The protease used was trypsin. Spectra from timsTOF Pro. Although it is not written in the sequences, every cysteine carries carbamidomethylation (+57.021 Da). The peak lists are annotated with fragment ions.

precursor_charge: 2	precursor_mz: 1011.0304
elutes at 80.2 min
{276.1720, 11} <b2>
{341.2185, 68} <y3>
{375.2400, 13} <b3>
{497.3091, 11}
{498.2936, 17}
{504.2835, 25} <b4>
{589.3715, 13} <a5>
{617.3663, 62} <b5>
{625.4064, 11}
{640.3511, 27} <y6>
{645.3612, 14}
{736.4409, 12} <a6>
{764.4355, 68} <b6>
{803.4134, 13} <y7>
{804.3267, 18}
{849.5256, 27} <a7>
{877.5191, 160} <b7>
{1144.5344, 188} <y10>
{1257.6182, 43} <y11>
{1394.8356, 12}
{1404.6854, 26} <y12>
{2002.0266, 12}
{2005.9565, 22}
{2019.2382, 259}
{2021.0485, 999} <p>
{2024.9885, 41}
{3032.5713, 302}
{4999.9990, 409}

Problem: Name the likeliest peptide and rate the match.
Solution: FKVELFLPDEYPMAPPK (confidence 0.99)

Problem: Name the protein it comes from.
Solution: beta-N-acetylhexosaminidase (XAT740_LOCUS18249, A0A814NY82, Adineta ricciae), residues 55 to 71; it is shared, with other genes numbering 10.

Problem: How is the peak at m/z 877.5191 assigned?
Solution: It is b7 at m/z 877.5191: the first 7 residues (FKVELFL), charge 1+.

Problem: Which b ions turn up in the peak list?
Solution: b2, b3, b4, b5, b6 and b7.

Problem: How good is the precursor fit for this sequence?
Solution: The calculated value is m/z 1011.0263, and the resulting error is +4.1 ppm.